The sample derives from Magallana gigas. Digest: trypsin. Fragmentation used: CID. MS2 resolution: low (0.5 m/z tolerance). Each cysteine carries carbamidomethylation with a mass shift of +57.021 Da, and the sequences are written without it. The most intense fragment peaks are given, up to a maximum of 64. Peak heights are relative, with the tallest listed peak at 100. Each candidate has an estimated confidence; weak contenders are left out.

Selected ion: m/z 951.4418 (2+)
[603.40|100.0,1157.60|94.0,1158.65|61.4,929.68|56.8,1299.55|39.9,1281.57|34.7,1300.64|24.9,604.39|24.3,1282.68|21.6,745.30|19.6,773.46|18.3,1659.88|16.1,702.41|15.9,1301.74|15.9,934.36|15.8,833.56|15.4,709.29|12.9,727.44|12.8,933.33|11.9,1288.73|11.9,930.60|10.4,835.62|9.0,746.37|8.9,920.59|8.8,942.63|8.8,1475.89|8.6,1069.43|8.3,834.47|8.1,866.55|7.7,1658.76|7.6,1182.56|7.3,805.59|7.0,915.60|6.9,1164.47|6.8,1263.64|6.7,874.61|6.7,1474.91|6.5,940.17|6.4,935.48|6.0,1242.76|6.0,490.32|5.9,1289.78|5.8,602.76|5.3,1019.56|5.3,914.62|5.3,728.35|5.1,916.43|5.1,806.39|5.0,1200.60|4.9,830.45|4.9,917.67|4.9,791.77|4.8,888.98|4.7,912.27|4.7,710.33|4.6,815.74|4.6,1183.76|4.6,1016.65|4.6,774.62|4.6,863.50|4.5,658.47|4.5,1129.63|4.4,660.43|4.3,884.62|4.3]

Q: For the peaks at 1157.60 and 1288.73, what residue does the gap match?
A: A gap of 131.13 fits methionine (M), residue mass 131.04.

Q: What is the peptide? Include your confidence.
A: EYFSSMPWTAVPFDPK, high, 99%

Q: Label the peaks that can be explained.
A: 603.40 = y_5 | 702.41 = y_6 +V | 773.46 = y_7 +A | 874.61 = y_8 +T | 1157.60 = y_10 +PW | 1288.73 = y_11 +M | 805.59 = y_14^2 +FSS | 745.30 = b_6 | 1129.63 = b_9 +PWT | 1200.60 = b_10 +A | 1299.55 = b_11 +V | 1658.76 = b_14 +PFD | 727.44 = b_6-H2O | 1182.56 = b_10-H2O | 1281.57 = b_11-H2O | 942.63 = parent-H2O^2 | 604.39 = y_5 M+1 | 728.35 = b_6-H2O M+1 | 746.37 = b_6 M+1 | 774.62 = y_7 M+1 | 1158.65 = y_10 M+1 | 1183.76 = b_10-H2O M+1 | 1282.68 = b_11-H2O M+1 | 1289.78 = y_11 M+1 | 1300.64 = b_11 M+1

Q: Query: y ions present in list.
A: y5, y6, y7, y8, y10, y11 and y14.

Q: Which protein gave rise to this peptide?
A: Nucleoredoxin (A0A8W8KLV1), residues 85 to 100 (not unique: other genes encoding it, 1).

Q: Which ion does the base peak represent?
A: m/z 603.40 is due to y_5, that is, the last 5 residues (PFDPK), charge 1+.

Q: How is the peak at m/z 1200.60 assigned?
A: It is b_10 at m/z 1200.60: the first 10 residues (EYFSSMPWTA), charge 1+.